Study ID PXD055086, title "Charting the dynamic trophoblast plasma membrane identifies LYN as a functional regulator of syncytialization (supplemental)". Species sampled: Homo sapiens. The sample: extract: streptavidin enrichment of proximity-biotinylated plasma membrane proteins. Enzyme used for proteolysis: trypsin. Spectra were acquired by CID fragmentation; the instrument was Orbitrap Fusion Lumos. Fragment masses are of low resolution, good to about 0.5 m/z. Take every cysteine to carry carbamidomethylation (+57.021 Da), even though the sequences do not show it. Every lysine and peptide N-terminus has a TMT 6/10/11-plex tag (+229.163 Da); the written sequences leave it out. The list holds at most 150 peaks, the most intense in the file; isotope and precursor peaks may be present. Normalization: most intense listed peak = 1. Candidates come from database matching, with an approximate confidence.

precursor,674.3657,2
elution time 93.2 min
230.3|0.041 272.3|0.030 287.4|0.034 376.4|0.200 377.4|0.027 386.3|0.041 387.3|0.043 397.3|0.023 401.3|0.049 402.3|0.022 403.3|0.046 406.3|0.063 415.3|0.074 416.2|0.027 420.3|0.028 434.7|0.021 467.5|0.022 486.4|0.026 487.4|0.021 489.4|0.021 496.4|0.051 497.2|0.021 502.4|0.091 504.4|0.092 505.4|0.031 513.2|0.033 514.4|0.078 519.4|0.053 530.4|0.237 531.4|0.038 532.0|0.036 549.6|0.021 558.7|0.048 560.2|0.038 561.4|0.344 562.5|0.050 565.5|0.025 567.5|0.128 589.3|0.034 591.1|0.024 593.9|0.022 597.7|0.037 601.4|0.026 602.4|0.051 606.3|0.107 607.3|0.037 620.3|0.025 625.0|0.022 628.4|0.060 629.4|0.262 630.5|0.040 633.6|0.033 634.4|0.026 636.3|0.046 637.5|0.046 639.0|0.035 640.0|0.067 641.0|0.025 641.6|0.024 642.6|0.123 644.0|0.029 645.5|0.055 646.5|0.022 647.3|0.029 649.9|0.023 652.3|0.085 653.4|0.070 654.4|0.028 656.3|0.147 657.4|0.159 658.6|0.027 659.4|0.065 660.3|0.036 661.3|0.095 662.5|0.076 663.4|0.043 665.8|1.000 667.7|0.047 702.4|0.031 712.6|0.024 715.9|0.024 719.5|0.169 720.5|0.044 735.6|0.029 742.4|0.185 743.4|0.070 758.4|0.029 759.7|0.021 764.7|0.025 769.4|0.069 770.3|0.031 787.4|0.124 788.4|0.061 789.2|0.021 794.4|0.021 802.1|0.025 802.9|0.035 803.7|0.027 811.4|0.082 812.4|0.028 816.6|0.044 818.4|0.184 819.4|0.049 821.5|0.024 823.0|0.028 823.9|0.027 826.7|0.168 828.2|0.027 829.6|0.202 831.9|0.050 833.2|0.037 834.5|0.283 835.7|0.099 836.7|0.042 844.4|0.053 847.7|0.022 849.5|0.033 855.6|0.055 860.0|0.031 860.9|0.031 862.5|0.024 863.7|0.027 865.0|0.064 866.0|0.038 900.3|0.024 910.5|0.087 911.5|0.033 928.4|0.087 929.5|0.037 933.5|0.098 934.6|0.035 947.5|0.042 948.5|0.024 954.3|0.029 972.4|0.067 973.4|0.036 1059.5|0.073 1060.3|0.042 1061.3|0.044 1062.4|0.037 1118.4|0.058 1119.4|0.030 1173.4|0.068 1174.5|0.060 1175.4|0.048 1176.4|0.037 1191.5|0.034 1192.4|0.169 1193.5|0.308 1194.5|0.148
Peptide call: GNEVISVMNR
ID confidence: 99%
Monoisotopic mass: 1346.7179 Da
Precursor mass error: -0.8 ppm
Matched intensity: 29%
Backbone bonds with an ion: 6 of 9
Observed mass: 1346.717 Da
Order not shown by the fragments: G1-N2, M8-R10
Peak labels:
420.3,y3
519.4,y4
606.3,y5
719.5,y6
818.4,y7
401.3,b2
530.4,b3
629.4,b4
742.4,b5
829.6,b6
403.3,y3-NH3
811.4,b6-H2O
502.4,a3
601.4,a4
665.8,parent-H2O²⁺
607.3,y5+i
630.5,b4+i
720.5,y6+i
743.4,b5+i
819.4,y7+i